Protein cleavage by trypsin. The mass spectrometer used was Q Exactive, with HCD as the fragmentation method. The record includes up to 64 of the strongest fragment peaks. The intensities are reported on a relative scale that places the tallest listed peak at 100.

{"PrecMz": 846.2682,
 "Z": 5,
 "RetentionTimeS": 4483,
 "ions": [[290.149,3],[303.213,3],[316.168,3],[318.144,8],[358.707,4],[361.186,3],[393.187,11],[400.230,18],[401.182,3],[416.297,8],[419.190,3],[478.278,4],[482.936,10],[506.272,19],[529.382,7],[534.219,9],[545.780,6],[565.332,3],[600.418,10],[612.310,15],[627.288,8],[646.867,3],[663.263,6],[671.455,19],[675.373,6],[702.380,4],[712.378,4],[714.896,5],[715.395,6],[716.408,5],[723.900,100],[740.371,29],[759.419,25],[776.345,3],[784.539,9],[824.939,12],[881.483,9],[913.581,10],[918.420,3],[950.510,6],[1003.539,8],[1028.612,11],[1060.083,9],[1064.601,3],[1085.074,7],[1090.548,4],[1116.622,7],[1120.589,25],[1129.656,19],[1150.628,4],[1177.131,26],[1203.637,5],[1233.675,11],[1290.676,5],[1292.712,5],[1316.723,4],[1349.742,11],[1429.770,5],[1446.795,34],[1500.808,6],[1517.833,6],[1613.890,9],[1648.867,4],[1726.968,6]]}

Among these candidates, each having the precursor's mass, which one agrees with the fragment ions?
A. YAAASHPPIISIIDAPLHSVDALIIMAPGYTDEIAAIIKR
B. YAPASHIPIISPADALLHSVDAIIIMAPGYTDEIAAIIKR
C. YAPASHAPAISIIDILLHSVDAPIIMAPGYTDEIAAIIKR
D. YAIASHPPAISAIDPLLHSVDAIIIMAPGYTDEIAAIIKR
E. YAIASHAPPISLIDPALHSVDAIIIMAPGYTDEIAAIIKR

Option B.

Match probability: 0.99
Ion assignments: 303.213 = y2, 316.168 = internal-IMA, 318.144 = internal-PGY, 393.187 = internal-PASH, 416.297 = y3, 419.190 = internal-PGYT, 482.936 = y13^3, 506.272 = internal-PASHI, 529.382 = y4, 534.219 = internal-PGYTD, 565.332 = y10^2, 600.418 = y5, 627.288 = b6, 646.867 = y11^2, 663.263 = internal-PGYTDE, 671.455 = y6, 675.373 = y12^2, 712.378 = a7, 714.896 = y13-H2O^2, 715.395 = y13-H2O^2 iso1, 723.900 = y13^2, 740.371 = b7, 759.419 = y14^2, 784.539 = y7, 824.939 = y15^2, 881.483 = y16^2, 913.581 = y8, 950.510 = b9, 1028.612 = y9, 1085.074 = b21^2, 1120.589 = b22^2, 1129.656 = y10, 1150.628 = b11, 1177.131 = b23^2, 1233.675 = b24^2, 1292.712 = y11, 1349.742 = y12, 1429.770 = y13-NH3, 1446.795 = y13, 1500.808 = y14-NH3, 1517.833 = y14, 1648.867 = y15